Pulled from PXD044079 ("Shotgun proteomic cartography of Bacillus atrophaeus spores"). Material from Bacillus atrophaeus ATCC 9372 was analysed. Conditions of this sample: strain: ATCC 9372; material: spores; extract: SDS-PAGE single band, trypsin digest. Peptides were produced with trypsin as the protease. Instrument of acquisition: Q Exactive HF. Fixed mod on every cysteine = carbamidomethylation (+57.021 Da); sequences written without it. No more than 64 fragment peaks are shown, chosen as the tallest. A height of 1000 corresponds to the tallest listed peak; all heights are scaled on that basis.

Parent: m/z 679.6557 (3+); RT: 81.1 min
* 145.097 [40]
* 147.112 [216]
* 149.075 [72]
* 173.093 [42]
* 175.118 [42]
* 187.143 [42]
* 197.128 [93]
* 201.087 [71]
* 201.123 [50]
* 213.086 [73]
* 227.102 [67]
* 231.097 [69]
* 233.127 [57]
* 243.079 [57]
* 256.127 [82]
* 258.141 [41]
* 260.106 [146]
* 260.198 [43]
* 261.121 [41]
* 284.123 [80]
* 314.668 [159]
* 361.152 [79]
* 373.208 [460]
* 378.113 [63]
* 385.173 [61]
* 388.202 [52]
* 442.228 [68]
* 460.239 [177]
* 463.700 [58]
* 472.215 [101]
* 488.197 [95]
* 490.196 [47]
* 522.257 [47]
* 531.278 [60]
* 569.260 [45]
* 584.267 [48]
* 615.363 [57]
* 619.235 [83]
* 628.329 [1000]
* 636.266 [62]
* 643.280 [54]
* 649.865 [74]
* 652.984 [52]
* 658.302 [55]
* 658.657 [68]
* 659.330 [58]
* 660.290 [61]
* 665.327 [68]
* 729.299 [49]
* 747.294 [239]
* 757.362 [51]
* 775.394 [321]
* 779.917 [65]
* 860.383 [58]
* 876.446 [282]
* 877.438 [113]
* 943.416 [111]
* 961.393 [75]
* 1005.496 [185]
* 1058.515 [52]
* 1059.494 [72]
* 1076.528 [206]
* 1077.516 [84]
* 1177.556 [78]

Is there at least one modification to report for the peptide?
No, there is none to report.

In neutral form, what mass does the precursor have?
2035.945 Da. Working: subtract the proton mass 1.00728 from the m/z, then multiply by 3.

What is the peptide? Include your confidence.
#1 MQTEEQLTAETFPASPEK	near certain, 99%

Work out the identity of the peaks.
145.097 is int. TA-CO; 147.112 is y1; 173.093 is int. TA; 201.087 is int. AE; 213.086 is int. TE-H2O; 227.102 is int. PE; 231.097 is int. TE; 243.079 is b2-NH3; 256.127 is int. PAS; 258.141 is y2-H2O; 260.106 is b2; 314.668 is y6++; 361.152 is b3; 373.208 is y3; 385.173 is int. ASPE; 388.202 is y7++; 442.228 is y4-H2O; 460.239 is y4; 488.197 is int. QTEE; 490.196 is b4; 531.278 is y5; 619.235 is b5; 628.329 is y6; 747.294 is b6; 775.394 is y7; 860.383 is b7; 876.446 is y8; 943.416 is b8-H2O; 1005.496 is y9; 1058.515 is y10-H2O; 1059.494 is y10-NH3; 1076.528 is y10; 1177.556 is y11

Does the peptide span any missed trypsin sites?
Missed cleavages: none.

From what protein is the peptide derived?
Cytochrome c oxidase, subunit III (BATR1942_05230, A0ABN3Z823), residues 1 to 18.